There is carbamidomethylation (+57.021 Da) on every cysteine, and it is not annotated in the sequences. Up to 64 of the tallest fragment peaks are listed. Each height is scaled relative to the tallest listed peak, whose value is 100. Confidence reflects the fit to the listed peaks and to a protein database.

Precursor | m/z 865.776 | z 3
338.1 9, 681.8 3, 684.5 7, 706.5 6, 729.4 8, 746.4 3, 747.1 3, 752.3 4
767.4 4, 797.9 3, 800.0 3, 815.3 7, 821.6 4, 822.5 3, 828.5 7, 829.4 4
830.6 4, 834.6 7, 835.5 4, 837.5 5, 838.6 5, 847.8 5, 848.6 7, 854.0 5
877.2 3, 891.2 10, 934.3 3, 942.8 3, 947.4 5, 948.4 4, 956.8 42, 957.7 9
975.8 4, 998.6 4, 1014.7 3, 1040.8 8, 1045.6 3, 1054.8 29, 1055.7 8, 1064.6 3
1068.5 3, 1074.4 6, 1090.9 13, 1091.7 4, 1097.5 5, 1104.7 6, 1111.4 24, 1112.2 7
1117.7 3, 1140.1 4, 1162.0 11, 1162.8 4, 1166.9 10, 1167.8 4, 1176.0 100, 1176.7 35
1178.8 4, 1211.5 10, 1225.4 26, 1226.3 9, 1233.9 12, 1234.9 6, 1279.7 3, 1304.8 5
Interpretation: no confident match
Observed mass: 2594.306 Da

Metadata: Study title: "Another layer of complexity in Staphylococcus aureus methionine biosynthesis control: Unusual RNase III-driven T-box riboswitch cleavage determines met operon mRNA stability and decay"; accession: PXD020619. Species of origin: Staphylococcus aureus subsp. aureus str. Newman. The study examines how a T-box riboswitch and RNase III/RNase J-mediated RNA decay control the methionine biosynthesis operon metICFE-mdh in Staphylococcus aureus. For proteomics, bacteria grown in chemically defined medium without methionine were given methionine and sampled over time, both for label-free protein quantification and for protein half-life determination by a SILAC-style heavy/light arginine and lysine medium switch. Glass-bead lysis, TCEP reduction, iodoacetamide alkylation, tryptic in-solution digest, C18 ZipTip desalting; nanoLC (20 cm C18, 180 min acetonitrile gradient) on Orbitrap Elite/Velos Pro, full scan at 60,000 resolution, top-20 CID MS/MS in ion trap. Sample details: strain: Newman; material: cells; medium: chemically defined medium without methionine; treatment: methionine addition after methionine deprivation; dose: 10 mM methionine; time: 240 min after methionine addition; method: Orbitrap Elite, label-free. The digesting enzyme was trypsin. MS/MS fragmentation: CID. Fragment tolerance: 0.5 m/z.